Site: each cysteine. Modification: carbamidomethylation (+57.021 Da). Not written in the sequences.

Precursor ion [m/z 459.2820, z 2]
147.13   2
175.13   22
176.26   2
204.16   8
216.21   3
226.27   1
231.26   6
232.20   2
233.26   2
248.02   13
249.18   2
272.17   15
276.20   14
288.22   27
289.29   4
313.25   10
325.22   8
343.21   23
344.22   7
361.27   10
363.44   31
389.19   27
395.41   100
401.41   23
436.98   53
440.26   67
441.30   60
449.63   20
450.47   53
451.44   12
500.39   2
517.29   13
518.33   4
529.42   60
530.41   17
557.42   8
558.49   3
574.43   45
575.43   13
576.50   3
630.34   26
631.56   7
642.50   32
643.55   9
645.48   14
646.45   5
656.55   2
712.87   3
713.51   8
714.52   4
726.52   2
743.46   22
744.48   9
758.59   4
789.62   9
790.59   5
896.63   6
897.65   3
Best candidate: GAFIQLLR
Reliability: probable
Other contenders: nothing close
Modified residues: none; Molecular formula: C43H72N12O10; Calculated mass: 916.5494 Da; Error: +0.0 ppm; Share of listed intensity explained: 52%; Bonds covered: 6 of 7; Residues the ladder does not order: G1-A2
Ions assigned: y1 175.13; a3 248.02; b3 276.20; y2 288.22; a4 361.27; b4 389.19; y6++ 395.41; y3 401.41; precursor-H2O++ 450.47; b5-NH3 500.39; b5 517.29; b5 isotope 518.33; y4 529.42; y4 isotope 530.41; b6 630.34; y5 642.50; y5 isotope 643.55; b7-NH3 726.52; b7 743.46; b7 isotope 744.48; y6 789.62; y6 isotope 790.59

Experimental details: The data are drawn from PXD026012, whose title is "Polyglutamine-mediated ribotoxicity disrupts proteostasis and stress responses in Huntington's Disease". Species in the dataset: Homo sapiens and Mus musculus. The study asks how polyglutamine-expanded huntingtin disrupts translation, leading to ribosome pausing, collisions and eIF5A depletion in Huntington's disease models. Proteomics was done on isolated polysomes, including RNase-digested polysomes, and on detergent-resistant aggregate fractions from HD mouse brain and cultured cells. Experimental condition: method: CID, ion trap MS/MS peak list (MaxQuant). Proteins were digested with trypsin. Fragments were measured at unit resolution, so match them within 0.5 m/z.